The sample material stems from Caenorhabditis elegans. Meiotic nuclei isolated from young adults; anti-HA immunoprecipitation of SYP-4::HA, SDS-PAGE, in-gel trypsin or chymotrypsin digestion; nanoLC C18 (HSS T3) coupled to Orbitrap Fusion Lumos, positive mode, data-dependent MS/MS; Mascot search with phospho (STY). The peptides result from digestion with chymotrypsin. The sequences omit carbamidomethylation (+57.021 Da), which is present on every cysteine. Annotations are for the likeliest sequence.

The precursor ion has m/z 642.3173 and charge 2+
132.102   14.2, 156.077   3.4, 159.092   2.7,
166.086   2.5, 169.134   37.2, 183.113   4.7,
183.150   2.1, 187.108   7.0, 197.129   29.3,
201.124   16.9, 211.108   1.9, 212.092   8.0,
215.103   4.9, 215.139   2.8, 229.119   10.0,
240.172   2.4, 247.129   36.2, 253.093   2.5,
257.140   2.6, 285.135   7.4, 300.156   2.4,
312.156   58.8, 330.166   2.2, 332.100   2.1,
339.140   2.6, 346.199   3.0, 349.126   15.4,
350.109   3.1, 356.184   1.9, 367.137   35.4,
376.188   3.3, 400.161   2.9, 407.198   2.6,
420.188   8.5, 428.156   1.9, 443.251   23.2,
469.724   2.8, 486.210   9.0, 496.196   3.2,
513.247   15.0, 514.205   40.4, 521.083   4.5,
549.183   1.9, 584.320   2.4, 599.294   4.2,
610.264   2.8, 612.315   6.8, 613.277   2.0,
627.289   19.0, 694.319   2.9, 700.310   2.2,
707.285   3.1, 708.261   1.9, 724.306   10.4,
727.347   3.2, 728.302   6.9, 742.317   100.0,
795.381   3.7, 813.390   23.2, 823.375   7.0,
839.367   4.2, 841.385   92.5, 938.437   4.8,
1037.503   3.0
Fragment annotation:
m/z 132.10: y1 +L
m/z 247.13: y2 +D
m/z 346.20: y3 +V
m/z 443.25: y4 +P
m/z 367.14: b3 +NDH
m/z 514.21: b4 +F
m/z 627.29: b5 +L
m/z 742.32: b6 +D
m/z 841.39: b7 +V
m/z 938.44: b8 +P
m/z 469.72: b8(2+)
m/z 1037.50: b9 +V
m/z 229.12: y2-18
m/z 349.13: b3-18
m/z 350.11: b3-17
m/z 496.20: b4-18
m/z 610.26: b5-17
m/z 724.31: b6-18
m/z 823.38: b7-18
m/z 339.14: a3
m/z 486.21: a4
m/z 599.29: a5
m/z 813.39: a7
m/z 169.13: int(VP-28)
m/z 187.11: int(DV-28)
m/z 197.13: int(VP)
m/z 215.10: int(DV)
m/z 253.09: int(DH)
m/z 257.14: int(HF-28)
m/z 285.14: int(HF)
m/z 312.16: int(DVP)
m/z 376.19: int(FLD)
m/z 400.16: int(DHF)
m/z 513.25: int(DHFL)
Possible peptides:
* NDHFLDVPVDL: almost certain, 99%
Modified residues: none | Elemental formula: C58H86N14O19 | Intensity explained: 85% | Bond coverage: 8 of 10 | Measured neutral mass: 1282.620 Da